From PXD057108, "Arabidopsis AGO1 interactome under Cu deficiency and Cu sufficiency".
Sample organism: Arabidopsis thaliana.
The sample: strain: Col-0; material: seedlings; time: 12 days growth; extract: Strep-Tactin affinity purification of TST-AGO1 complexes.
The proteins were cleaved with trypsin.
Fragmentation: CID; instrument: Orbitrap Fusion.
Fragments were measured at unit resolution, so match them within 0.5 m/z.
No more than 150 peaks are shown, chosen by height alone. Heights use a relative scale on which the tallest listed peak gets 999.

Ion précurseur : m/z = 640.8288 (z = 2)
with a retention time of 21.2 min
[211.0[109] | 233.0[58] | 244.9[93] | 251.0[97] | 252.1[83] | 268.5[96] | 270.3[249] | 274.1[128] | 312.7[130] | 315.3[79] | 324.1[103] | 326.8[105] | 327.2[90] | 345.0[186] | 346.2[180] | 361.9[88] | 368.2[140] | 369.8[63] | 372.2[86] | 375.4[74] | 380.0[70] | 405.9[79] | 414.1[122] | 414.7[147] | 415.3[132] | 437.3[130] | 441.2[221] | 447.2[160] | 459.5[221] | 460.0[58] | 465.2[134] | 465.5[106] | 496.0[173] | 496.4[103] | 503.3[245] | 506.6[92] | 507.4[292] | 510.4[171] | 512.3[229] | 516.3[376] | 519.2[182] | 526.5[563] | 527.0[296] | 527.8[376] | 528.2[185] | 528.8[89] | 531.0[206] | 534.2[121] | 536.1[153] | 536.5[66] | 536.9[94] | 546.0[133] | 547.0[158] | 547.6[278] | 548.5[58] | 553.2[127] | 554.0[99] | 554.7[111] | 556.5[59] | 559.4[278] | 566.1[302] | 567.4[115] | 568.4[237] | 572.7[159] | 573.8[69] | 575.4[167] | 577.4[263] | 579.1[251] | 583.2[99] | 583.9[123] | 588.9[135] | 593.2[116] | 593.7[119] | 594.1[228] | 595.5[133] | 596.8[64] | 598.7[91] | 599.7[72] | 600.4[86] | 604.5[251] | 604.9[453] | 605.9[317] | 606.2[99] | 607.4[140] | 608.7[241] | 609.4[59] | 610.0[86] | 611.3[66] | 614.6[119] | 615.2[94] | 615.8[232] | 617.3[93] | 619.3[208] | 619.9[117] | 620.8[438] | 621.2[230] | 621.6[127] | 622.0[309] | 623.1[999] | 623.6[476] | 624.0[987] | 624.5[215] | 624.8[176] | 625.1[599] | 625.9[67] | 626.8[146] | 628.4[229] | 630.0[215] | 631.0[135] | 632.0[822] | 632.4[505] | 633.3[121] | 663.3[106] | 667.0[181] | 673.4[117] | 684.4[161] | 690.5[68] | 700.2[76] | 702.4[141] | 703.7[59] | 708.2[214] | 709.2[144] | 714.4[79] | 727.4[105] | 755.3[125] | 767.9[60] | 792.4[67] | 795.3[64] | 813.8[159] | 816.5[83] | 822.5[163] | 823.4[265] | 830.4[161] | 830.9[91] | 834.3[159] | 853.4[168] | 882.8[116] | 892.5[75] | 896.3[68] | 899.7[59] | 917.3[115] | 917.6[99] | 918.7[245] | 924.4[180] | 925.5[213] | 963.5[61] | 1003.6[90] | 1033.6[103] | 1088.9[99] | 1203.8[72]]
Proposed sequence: YSISKENPSQK (secure, 98%)
Mass error: +1.7 ppm; Backbone bonds with an ion: 6 of 10; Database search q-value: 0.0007; Order not fixed by the main ion series: Y1-S2, P8-K11
Annotated peaks:
precursor-H2O(2+): 632.0
b6: 708.2
b3-H2O: 346.2
b7: 822.5
y7: 830.4
y6: 702.4
y8: 917.6
b2: 251.0
b6-H2O: 690.5
b2-H2O: 233.0